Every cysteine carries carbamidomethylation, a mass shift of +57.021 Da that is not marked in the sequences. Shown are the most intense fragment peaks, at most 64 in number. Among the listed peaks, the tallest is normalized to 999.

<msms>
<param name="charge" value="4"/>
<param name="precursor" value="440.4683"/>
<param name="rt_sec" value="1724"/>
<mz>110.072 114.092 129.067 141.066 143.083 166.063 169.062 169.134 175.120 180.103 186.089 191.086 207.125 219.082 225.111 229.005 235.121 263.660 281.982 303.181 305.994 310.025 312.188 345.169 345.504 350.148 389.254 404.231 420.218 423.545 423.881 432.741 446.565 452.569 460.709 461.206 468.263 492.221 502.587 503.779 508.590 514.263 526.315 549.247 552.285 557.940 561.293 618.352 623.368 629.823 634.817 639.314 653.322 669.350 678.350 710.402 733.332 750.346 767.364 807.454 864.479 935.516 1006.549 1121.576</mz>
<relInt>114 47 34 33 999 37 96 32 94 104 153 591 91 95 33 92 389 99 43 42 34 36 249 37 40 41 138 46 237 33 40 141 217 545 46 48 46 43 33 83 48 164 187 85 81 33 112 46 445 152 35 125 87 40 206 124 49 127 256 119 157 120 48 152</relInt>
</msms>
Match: SMGQPHN[Deamidated]AAGPSPHTLR
Assignment confidence: near certain, 99%
Next best: n/a
Modified residues: deamidation on N7
Formula: C73H115N25O24S
Calculated mass: 1757.8268 Da
Precursor mass error: +9.8 ppm
Intensity explained: 78%
Source protein: Rho GTPase-activating protein 17 (ARHGAP17, Q68EM7)
Taxon: Homo sapiens
Order not shown by the fragments: G3-Q4, T15-L16
Fragment ions: 175.12 is y1 +R; 389.25 is y3 +TL; 526.32 is y4 +H; 263.66 is y4²⁺; 623.37 is y5 +P; 312.19 is y5²⁺; 710.40 is y6 +S; 807.45 is y7 +P; 404.23 is y7²⁺; 864.48 is y8 +G; 432.74 is y8²⁺; 935.52 is y9 +A; 468.26 is y9²⁺; 1006.55 is y10 +A; 503.78 is y10²⁺; 1121.58 is y11 +N[Deamidated]; 561.29 is y11²⁺; 629.82 is y12²⁺ +H; 420.22 is y12³⁺; 678.35 is y13²⁺ +P; 452.57 is y13³⁺; 514.26 is y15³⁺ +GQ; 557.94 is y16³⁺ +M; 219.08 is b2 +SM; 303.18 is y5-H2O²⁺; 552.29 is y11-H2O²⁺; 669.35 is y13-H2O²⁺; 191.09 is a2; 129.07 is internal-AG; 143.08 is internal-AA; 186.09 is internal-GQ; 207.13 is internal-PH-CO; 235.12 is internal-PH; 350.15 is internal-PHN[Deamidated]; 492.22 is internal-PHN[Deamidated]AA; 549.25 is internal-PHN[Deamidated]AAG; 110.07 is H immonium

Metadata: Taxonomy: Homo sapiens. The peptide ions were fragmented by HCD.